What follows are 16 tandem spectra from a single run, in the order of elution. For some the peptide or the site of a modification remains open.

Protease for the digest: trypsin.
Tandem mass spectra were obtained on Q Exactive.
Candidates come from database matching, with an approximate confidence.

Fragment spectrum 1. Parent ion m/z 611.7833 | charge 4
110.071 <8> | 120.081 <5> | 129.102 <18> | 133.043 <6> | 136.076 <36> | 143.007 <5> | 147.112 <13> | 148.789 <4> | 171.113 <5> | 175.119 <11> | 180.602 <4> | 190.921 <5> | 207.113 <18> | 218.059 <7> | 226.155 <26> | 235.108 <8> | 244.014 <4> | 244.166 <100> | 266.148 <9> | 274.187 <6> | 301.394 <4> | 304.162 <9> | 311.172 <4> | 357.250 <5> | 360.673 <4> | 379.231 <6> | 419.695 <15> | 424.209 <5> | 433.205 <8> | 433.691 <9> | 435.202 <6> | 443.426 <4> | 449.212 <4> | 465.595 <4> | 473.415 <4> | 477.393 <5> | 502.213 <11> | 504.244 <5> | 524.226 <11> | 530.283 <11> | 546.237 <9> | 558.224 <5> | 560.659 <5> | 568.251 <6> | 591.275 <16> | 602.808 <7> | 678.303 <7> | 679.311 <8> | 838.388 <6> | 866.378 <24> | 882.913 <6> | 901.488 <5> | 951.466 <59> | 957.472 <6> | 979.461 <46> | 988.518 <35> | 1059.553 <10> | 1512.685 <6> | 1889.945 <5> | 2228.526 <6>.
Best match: IGC[Carbamidomethyl]SQPPQIDHGTISSSSSAEER selected as M+1, highly likely, 85%
Mods: carbamidomethylation on C3
Formula: C98H159N31O40S
Calculated monoisotopic mass: 2442.1081 Da
Explained intensity: 13%
Labelled peaks:
110.071,H immonium
133.043,C(cam) immonium
171.113,b2
175.119,y1
304.162,y2
433.205,y3
504.244,y4
546.237,b5
591.275,y5
678.303,y6
679.311,y6 iso1

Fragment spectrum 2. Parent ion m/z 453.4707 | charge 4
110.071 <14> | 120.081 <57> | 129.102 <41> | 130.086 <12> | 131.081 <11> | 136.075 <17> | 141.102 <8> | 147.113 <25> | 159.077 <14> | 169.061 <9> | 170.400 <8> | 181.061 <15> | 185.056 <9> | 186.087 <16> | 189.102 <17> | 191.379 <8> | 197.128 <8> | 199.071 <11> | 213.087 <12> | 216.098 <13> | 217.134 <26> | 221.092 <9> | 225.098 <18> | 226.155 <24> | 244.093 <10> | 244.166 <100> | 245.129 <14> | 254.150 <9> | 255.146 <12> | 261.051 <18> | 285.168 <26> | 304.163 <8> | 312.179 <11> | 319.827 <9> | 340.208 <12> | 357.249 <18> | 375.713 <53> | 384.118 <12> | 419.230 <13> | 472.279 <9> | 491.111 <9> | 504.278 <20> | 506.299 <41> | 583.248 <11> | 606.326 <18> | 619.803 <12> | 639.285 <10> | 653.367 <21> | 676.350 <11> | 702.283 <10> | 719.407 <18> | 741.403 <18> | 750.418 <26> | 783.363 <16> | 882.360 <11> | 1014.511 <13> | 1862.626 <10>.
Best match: EGPSGRQGSM[Oxidation]GPPGTPGPK selected as M+1, about even, 60%
Labelled peaks:
129.102,y1-H2O
130.086,y1-NH3
147.113,y1
159.077,a2
169.061,b2-H2O
226.155,y2-H2O
244.166,y2
375.713,y8^2
653.367,y7
750.418,y8

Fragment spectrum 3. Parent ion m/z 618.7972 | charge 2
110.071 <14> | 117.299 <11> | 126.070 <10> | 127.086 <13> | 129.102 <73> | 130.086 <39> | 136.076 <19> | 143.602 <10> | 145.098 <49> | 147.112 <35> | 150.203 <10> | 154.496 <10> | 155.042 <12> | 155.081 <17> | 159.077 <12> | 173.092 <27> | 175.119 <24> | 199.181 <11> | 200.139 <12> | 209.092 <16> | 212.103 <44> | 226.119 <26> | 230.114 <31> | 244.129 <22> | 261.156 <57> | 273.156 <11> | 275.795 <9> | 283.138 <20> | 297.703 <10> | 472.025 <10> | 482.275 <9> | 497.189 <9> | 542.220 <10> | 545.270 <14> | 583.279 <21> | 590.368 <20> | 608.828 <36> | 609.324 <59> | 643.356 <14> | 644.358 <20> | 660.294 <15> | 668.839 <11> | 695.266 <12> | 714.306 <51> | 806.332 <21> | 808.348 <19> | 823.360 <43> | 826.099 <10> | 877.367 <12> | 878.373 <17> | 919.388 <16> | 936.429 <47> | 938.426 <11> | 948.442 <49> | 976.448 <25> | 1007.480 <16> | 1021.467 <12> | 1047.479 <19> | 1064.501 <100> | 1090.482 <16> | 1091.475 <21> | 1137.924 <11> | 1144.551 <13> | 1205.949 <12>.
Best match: ATGALYDYVNK, carrying a sodium ion in place of a proton (+21.982 Da) at an undetermined site, highly likely, 90%
Labelled peaks:
129.102,y1-H2O
130.086,y1-NH3
136.076,Y immonium
145.098,a2
147.112,y1
155.081,b2-H2O
159.077,internal-TG
173.092,b2
212.103,b3-H2O
230.114,b3
244.129,y2-NH3
261.156,y2
283.138,b4-H2O
583.279,y10^2
660.294,y5
714.306,b7
806.332,y6-NH3
823.360,y6
877.367,b8
948.442,a9
976.448,b9
1007.480,y8
1047.479,y9-NH3
1064.501,y9
1090.482,b10

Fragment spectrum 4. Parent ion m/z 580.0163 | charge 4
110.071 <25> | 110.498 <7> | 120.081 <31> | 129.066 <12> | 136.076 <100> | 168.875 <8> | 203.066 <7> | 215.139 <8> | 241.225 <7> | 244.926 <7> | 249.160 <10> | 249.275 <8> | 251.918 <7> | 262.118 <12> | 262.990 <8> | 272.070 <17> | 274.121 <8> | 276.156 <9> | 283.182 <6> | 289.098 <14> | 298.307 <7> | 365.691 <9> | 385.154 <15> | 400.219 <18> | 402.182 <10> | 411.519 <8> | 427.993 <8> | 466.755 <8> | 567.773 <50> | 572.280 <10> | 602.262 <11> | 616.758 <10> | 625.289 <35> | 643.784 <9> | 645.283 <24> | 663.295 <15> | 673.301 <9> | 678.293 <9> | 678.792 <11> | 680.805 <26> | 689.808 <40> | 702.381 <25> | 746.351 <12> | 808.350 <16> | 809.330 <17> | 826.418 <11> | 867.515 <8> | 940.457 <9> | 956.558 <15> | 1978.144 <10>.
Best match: QC[Carbamidomethyl]IFNYLEN[Deamidated]GHNQHREEK, almost certain, 99%
Mods: carbamidomethylation on C2 and deamidation on N9
Formula: C98H145N31O33S
Calculated monoisotopic mass: 2316.0342 Da
Explained intensity: 64%
Labelled peaks:
110.071,H immonium
120.081,F immonium
136.076,Y immonium
262.118,internal-FN
272.070,b2-NH3
274.121,internal-C[Carbamidomethyl]I
276.156,y2
289.098,b2
385.154,b3-NH3
402.182,b3
567.773,y9^2
625.289,y10^2
645.283,b5-H2O
663.295,b5
680.805,y11-H2O^2
689.808,y11^2
746.351,y12^2
808.350,b6-H2O
809.330,b6-NH3
826.418,y6
940.457,y7

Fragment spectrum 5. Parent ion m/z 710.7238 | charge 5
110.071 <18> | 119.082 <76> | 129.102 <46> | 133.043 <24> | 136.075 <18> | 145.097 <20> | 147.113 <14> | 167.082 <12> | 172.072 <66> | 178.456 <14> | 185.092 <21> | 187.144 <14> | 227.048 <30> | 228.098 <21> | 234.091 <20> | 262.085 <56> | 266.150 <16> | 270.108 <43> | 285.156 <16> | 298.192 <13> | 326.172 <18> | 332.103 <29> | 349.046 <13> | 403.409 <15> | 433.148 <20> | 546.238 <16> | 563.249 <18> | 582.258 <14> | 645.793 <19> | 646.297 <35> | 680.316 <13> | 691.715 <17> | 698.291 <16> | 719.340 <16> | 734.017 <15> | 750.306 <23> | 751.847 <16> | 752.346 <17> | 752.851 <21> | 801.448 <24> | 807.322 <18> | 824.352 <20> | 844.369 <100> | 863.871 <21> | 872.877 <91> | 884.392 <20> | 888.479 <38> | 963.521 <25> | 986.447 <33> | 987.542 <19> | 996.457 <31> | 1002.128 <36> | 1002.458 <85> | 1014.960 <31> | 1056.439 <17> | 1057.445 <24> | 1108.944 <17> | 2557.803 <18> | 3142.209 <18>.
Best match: TC[Carbamidomethyl]GNIPDLDHGDVKPSVPPYHH[Carbamidomethyl]GDSVEFSC[Carbamidomethyl]R, less likely, 15%; TC[Carbamidomethyl]GNIPDLDHGDVKPSVPPYH[Carbamidomethyl]HGDSVEFSC[Carbamidomethyl]R, less likely, 15%
The peaks do not settle the modification site.
Labelled peaks, taking the likeliest candidate:
110.071,H immonium
133.043,C(cam) immonium
136.075,Y immonium
234.091,a2
262.085,b2
285.156,internal-GNI
326.172,internal-IPD
332.103,internal-C[Carbamidomethyl]GN
433.148,b4
546.238,b5
582.258,y14^3
698.291,y5
719.340,y18^3
752.851,b14-H2O^2
824.352,y13^2
863.871,y14-H2O^2
872.877,y14^2
884.392,y7
1002.128,y26^3
1002.458,y26^3 iso1
1056.439,y9

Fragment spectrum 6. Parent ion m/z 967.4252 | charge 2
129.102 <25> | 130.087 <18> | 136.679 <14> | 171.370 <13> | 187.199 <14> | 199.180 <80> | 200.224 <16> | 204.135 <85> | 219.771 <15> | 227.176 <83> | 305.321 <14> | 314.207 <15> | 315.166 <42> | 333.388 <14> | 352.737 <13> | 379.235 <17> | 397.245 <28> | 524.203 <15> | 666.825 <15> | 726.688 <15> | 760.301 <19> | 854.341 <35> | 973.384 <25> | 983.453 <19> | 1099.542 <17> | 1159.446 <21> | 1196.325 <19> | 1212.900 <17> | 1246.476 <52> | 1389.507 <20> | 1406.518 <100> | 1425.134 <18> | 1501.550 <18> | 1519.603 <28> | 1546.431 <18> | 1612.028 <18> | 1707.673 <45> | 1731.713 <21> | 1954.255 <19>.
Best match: LLSTLC[Carbamidomethyl]SADVC[Carbamidomethyl]QC[Carbamidomethyl]AEGK with a sodium ion in place of a proton (+21.982 Da) (unlocalised), highly likely, 90%
Labelled peaks:
129.102,y1-H2O
130.087,y1-NH3
199.180,a2
204.135,y2
227.176,b2
314.207,b3
397.245,b4-H2O
760.301,y13^2
854.341,y15^2
973.384,y8
1159.446,y10
1246.476,y11
1406.518,y12
1519.603,y13
1707.673,y15

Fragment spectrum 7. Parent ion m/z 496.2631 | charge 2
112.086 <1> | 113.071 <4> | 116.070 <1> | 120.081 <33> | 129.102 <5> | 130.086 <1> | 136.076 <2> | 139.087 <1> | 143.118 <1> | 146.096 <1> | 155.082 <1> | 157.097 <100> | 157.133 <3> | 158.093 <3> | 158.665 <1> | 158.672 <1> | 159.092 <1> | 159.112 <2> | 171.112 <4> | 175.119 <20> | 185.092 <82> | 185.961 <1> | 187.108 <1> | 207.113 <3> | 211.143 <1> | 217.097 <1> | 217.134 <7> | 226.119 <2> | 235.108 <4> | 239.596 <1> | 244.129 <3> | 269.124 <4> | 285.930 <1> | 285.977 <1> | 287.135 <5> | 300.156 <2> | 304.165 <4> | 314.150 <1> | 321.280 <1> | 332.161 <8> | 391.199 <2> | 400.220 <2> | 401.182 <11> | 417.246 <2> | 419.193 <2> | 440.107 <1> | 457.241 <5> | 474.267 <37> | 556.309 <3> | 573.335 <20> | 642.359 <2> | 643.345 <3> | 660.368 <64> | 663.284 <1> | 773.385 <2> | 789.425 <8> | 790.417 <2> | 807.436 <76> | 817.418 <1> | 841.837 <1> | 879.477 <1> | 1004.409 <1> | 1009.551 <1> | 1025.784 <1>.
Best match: [Delta:H(2)C(2)]-SAFSVGLER, more likely than not, 75%
Labelled peaks:
112.086,R-NH3 immonium
120.081,F immonium
143.118,internal-GL-CO
157.097,a2
158.093,y1-NH3
159.112,internal-SV-CO
171.112,internal-GL
175.119,y1
185.092,b2
187.108,internal-SV
207.113,internal-FS-CO
217.097,internal-FS-H2O
226.119,internal-SVG-H2O
235.108,internal-FS
244.129,internal-SVG
287.135,y2-NH3
300.156,internal-GLE
304.165,y2
314.150,b3-H2O
332.161,b3
391.199,a4
400.220,y3-NH3
401.182,b4-H2O
417.246,y3
419.193,b4
457.241,y4-NH3
474.267,y4
556.309,y5-NH3
573.335,y5
642.359,y6-H2O
643.345,y6-NH3
660.368,y6
789.425,y7-H2O
790.417,y7-NH3
807.436,y7

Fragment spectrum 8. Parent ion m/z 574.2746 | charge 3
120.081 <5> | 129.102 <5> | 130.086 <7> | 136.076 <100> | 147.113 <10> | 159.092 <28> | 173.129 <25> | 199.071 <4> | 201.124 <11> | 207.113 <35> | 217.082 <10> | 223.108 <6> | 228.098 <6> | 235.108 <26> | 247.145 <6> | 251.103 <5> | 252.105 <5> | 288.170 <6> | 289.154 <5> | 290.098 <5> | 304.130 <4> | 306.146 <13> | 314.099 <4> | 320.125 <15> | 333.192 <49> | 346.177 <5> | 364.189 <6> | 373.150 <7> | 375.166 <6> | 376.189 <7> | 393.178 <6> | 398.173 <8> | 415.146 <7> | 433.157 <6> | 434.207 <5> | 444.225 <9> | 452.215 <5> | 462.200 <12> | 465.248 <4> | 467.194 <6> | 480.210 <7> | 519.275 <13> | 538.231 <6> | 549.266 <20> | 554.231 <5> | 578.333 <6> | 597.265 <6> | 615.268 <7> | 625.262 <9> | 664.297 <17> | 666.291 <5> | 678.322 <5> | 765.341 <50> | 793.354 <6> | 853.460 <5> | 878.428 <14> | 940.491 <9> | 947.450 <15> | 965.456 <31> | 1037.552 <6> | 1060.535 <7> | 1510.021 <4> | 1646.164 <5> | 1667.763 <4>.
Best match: none found

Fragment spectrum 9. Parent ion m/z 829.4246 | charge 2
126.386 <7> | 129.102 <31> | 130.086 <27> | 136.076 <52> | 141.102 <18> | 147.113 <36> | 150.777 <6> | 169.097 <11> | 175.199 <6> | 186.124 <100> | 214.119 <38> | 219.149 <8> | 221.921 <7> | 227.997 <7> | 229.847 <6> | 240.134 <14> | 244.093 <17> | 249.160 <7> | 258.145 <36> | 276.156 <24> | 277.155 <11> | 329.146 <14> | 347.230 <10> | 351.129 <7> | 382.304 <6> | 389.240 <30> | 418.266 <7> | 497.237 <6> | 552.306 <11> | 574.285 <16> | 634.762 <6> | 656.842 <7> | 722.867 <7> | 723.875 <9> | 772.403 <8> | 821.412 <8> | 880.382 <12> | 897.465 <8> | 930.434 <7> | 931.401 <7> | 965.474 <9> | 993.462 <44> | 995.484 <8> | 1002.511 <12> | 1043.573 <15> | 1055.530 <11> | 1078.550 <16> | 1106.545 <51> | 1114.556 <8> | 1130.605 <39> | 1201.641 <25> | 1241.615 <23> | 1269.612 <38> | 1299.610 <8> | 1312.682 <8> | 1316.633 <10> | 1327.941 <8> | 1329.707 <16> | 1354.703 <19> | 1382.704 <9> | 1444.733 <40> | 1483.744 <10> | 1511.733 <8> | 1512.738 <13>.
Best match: unidentified

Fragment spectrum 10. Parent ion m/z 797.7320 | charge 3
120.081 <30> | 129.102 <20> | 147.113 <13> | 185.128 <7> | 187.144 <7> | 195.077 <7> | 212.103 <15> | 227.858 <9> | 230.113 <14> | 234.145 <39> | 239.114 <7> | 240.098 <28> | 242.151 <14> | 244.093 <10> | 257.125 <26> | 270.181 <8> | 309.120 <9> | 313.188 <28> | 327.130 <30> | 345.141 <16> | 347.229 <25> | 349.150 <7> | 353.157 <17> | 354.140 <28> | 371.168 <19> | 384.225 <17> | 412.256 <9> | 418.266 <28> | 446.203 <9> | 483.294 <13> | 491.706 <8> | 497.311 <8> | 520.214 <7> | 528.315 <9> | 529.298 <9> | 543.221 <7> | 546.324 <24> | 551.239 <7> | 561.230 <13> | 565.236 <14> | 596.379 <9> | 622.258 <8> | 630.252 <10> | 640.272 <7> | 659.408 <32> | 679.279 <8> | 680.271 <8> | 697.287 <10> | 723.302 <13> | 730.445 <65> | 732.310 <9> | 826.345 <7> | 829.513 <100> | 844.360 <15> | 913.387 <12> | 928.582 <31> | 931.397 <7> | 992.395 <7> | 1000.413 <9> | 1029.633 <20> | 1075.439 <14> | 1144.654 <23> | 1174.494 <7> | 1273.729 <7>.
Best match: QQNPN[Deamidated]GGFSSTQDTVVALQALSK, highly likely, 95%
Mods: deamidation on N5
Formula: C101H163N29O38
Calculated monoisotopic mass: 2390.1714 Da
Explained intensity: 84%
Labelled peaks:
120.081,F immonium
129.102,y1-H2O
147.113,y1
185.128,internal-AL
212.103,internal-NP
230.113,internal-TQ
234.145,y2
239.114,b2-H2O
240.098,b2-NH3
242.151,internal-LQ
244.093,internal-QD
257.125,b2
270.181,internal-VVA
313.188,internal-ALQ
327.130,internal-NPN[Deamidated]
345.141,internal-TQD
347.229,y3
349.150,internal-GGFS
353.157,b3-H2O
354.140,b3-NH3
371.168,b3
384.225,internal-ALQA
412.256,internal-VALQ
418.266,y4
528.315,y5-H2O
529.298,y5-NH3
546.324,y5
561.230,internal-PN[Deamidated]GGFS
565.236,b5-H2O
622.258,b6-H2O
640.272,b6
659.408,y6
679.279,b7-H2O
697.287,b7
730.445,y7
826.345,b8-H2O
829.513,y8
844.360,b8
913.387,b9-H2O
928.582,y9
931.397,b9
1000.413,b10-H2O
1029.633,y10
1144.654,y11

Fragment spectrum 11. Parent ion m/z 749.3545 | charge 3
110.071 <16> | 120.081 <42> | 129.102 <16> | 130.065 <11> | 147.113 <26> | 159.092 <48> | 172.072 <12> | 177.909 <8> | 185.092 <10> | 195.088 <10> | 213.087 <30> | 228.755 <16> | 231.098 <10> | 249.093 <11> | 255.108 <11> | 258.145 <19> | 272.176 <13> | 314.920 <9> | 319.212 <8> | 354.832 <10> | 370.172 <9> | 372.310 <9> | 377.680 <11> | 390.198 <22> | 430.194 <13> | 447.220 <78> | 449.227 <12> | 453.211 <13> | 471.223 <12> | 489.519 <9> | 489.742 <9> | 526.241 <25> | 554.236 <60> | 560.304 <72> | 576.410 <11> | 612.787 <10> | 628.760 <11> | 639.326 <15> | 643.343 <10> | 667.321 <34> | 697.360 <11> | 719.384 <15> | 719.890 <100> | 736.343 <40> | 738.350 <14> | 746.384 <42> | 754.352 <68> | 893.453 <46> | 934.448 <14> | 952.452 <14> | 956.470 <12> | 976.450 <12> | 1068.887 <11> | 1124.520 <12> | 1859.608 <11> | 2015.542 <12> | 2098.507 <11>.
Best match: [Delta:H(2)C(2)]-EGFGHLSPTGNTEFWLGNEK, highly likely, 85%
Mods: an acetaldehyde adduct on the N-terminus
Calculated monoisotopic mass: 2245.0440 Da
Explained intensity: 68%
Labelled peaks:
110.071,H immonium
120.081,F immonium
129.102,y1-H2O
147.113,y1
159.092,W immonium
172.072,internal-GN
185.092,a2
195.088,internal-GH
213.087,b2
231.098,internal-TE
258.145,y2-H2O
370.172,internal-PTGN
377.680,b7^2
390.198,y3
430.194,y4-NH3
447.220,y4
471.223,internal-PTGNT
526.241,a5
554.236,b5
560.304,y5
612.787,b12^2
639.326,a6
667.321,b6
736.343,b7-H2O
738.350,y13-NH3^2
746.384,y6
754.352,b7
893.453,y7
934.448,b9-H2O
952.452,b9

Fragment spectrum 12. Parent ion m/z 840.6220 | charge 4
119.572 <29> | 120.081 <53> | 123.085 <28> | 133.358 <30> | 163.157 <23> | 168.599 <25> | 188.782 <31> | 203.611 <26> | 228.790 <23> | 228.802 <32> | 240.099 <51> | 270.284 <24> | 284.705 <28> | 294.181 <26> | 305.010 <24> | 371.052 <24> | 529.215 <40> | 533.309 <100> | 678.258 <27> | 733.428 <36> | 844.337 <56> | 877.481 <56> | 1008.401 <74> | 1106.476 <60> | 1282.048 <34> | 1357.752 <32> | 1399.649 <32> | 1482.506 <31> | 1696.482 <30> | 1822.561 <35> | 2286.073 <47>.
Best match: GNH[Carbamidomethyl]YWEYVFQQQPSQEDC[Carbamidomethyl]EGSSLPAAFK, less likely, 20%; [Carbamidomethyl]-GNHYWEYVFQQQPSQEDC[Carbamidomethyl]EGSSLPAAFK, less likely, 20%
The peaks do not settle the modification site.
Labelled peaks, taking the likeliest candidate:
120.081,F immonium
294.181,y2
529.215,b4
533.309,y5
733.428,y7
844.337,b6
877.481,y9
1106.476,b8

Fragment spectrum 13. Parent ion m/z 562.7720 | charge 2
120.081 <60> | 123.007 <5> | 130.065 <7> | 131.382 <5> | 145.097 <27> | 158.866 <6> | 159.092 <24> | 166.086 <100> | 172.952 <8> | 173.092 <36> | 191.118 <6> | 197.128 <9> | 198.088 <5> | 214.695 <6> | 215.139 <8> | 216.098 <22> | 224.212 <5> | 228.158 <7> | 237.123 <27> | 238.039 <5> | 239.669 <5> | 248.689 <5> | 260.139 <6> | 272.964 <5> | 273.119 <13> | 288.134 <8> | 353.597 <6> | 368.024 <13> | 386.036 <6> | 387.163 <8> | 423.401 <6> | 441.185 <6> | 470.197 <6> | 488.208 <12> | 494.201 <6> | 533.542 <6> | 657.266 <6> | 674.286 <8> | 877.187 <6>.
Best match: SQGNTWLTAF, almost certain, 99%
Mods: none
Formula: C51H73N13O16
Calculated monoisotopic mass: 1123.5298 Da
Explained intensity: 75%
Labelled peaks:
120.081,F immonium
145.097,internal-TA-CO
159.092,W immonium
166.086,y1
173.092,internal-TA
197.128,internal-LT-H2O
198.088,b2-H2O
215.139,internal-LT
216.098,b2
237.123,y2
260.139,internal-TW-CO
273.119,b3
288.134,internal-TW
387.163,b4
470.197,b5-H2O
488.208,b5
657.266,b6-NH3
674.286,b6

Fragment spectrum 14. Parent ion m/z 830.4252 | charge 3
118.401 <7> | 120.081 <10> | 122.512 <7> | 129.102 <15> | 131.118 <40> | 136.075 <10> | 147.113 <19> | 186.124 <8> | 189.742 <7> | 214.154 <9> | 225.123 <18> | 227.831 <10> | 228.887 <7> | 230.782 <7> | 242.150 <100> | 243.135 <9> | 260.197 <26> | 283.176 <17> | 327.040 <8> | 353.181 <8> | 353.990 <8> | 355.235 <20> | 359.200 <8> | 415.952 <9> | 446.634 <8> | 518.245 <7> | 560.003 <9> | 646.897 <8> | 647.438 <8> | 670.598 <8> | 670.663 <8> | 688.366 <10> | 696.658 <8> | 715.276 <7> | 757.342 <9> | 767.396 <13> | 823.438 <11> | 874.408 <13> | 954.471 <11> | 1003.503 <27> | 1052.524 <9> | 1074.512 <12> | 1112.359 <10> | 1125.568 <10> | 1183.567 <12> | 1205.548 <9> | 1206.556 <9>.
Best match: LQLEPGKEYLIMGLDGATYDLK with a sodium ion in place of a proton (+21.982 Da) (unlocalised), about even, 40%
Labelled peaks:
129.102,y1-H2O
136.075,Y immonium
147.113,y1
186.124,internal-GK
214.154,a2
225.123,b2-NH3
242.150,b2
243.135,internal-LE
260.197,y2
283.176,internal-PGK
355.235,b3
688.366,internal-PGKEYL
767.396,y7
1003.503,y18^2
1074.512,y10
1205.548,y11
1206.556,y11 iso1

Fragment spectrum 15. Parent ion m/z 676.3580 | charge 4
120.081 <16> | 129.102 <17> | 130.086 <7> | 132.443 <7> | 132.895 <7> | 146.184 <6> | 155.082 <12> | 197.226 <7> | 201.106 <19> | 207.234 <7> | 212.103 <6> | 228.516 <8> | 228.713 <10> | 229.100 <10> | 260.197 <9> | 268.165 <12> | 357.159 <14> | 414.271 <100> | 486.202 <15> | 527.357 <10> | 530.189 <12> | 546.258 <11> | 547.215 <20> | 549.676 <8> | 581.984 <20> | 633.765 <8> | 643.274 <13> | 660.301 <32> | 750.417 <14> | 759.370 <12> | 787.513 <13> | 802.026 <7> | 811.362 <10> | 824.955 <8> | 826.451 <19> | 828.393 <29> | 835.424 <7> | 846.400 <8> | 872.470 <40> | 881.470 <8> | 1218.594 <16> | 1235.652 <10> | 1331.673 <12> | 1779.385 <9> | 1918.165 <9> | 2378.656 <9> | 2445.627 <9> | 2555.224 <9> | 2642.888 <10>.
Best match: NPN[Deamidated]GYLVSIPMQELDDKFIIPGLK, highly likely, 85%
Mods: deamidation on N3
Formula: C124H196N28O37S
Calculated monoisotopic mass: 2701.4037 Da
Explained intensity: 66%
Labelled peaks:
120.081,F immonium
129.102,y1-H2O
130.086,y1-NH3
155.082,internal-PG
201.106,internal-PM-CO
212.103,b2
229.100,internal-PM
260.197,y2
268.165,internal-IPG
357.159,internal-PMQ
414.271,y4
486.202,internal-PMQE
527.357,y5
530.189,b5-NH3
546.258,internal-PN[Deamidated]GYL
547.215,b5
581.984,y15^3
643.274,b6-NH3
660.301,b6
759.370,b7
787.513,y7
828.393,b8-H2O
846.400,b8
872.470,y15^2

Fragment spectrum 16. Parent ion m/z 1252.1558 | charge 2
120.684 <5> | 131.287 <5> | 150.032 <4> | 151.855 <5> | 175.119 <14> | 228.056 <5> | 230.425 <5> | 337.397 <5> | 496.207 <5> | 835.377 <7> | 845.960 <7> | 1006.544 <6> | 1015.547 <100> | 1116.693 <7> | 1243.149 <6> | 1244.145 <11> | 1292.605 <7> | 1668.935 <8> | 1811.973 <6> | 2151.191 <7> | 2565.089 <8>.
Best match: VTASDPLEALGSEGALSPGGLASLLR with a sodium ion in place of a proton (+21.982 Da) (unlocalised), about even, 40%
Labelled peaks:
175.119,y1
496.207,b5
835.377,b8
1243.149,p-H2O^2
1292.605,b13
1668.935,y18